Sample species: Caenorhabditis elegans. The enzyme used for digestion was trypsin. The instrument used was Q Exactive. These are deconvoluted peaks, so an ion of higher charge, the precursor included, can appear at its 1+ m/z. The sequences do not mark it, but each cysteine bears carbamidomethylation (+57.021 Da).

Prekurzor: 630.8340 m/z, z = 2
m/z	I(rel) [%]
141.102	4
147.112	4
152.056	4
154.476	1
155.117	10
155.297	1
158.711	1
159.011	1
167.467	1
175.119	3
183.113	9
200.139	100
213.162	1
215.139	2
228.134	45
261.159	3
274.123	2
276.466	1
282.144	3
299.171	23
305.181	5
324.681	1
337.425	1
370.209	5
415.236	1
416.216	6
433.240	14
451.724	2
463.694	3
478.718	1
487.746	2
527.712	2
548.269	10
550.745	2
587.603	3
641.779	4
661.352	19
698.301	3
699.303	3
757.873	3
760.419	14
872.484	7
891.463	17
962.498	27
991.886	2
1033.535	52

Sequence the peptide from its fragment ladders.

With m/z 630.8340 and charge 2+, the precursor has a neutral mass of 1259.653 Da.

y fragments, read from the C-terminus, starting with one water and one proton (19.018):
y1 147.112: +128.094 = K
y3 305.181: +158.069 = a gap (could be A + S, or G + T, in either order)
y4 433.240: +128.059 = Q
y5 548.269: +115.029 = D
y6 661.352: +113.083 = L/I
y7 760.419: +99.067 = V
y8 891.463: +131.044 = M
y9 962.498: +71.035 = A
y10 1033.535: +71.037 = A
From the last y ion to the whole peptide (MH+): 227.13 = a gap (could be A + R, or L/I + N, or Q + V, in either order)

b series, read from the N-terminus, starting from a proton (1.007):
b2 228.134: +227.127 = a gap (could be A + R, or L/I + N, or Q + V, in either order)
b3 299.171: +71.037 = A
b4 370.209: +71.038 = A

These singly charged ions give only part of the sequence: [gap 227.127]AAMVLDQ[gap 158.069]K. L stands for leucine or isoleucine, which have the same mass.

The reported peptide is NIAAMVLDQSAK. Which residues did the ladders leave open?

227.127: NI, 227.127 by calculation
158.069: SA, 158.069 by calculation
The whole peptide comes to 1259.654 Da, against 1259.653 measured.

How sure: firm
Annotation: 147.112 (y1), 200.139 (a2), 228.134 (b2), 274.123 (int AAM), 282.144 (b3-NH3), 299.171 (b3), 305.181 (y3), 370.209 (b4), 415.236 (int AMVL), 416.216 (y4-NH3), 433.240 (y4), 548.269 (y5), 661.352 (y6), 760.419 (y7), 891.463 (y8), 962.498 (y9), 1033.535 (y10)